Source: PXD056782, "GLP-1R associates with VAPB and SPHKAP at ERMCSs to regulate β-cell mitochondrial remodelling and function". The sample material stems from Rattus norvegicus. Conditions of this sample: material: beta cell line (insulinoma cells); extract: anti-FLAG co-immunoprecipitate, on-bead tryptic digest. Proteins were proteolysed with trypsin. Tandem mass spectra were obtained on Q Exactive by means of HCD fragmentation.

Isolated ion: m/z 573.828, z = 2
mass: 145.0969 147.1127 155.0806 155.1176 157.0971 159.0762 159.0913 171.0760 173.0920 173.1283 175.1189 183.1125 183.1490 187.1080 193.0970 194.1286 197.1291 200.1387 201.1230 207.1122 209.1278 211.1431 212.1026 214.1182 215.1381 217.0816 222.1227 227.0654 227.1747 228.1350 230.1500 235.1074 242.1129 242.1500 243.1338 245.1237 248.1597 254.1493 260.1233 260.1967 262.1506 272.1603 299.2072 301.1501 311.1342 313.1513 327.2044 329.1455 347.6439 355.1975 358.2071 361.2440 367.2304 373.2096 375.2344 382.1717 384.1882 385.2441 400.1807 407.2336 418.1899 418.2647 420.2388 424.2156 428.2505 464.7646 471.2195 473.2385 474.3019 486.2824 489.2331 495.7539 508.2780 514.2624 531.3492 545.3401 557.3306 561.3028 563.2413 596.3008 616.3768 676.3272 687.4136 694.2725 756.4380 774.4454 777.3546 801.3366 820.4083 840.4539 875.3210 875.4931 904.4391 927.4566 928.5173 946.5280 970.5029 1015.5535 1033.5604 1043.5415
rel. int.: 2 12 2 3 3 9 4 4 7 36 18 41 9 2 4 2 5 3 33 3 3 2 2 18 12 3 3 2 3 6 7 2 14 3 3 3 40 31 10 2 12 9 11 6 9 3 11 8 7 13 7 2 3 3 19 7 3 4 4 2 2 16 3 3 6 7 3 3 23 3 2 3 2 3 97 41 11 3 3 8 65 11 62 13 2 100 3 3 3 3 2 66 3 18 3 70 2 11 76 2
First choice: ISATSAAAVLSR
Est. probability: 99%
Not ruled out: none close
Formula: C48H87N15O17
Calculated monoisotopic mass: 1145.6404 Da
Backbone bonds with an ion: 11 of 11
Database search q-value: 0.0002
Assignments: 145.10 [internal-AT-CO]; 155.08 [internal-AT-H2O]; 159.08 [internal-SA]; 173.09 [internal-AT]; 173.13 [a2]; 175.12 [y1]; 183.11 [b2-H2O]; 201.12 [b2]; 214.12 [internal-AAA]; 242.11 [internal-SAT-H2O]; 242.15 [internal-AAV]; 245.12 [y2-NH3]; 254.15 [b3-H2O]; 260.12 [internal-SAT]; 262.15 [y2]; 272.16 [b3]; 301.15 [internal-SAAA]; 355.20 [b4-H2O]; 358.21 [y3-NH3]; 373.21 [b4]; 375.23 [y3]; 464.76 [y10-H2O++]; 474.30 [y4]; 508.28 [y11-H2O++]; 545.34 [y5]; 616.38 [y6]; 687.41 [y7]; 756.44 [y8-H2O]; 774.45 [y8]; 875.49 [y9]; 928.52 [y10-H2O]; 946.53 [y10]; 1015.55 [y11-H2O]; 1033.56 [y11]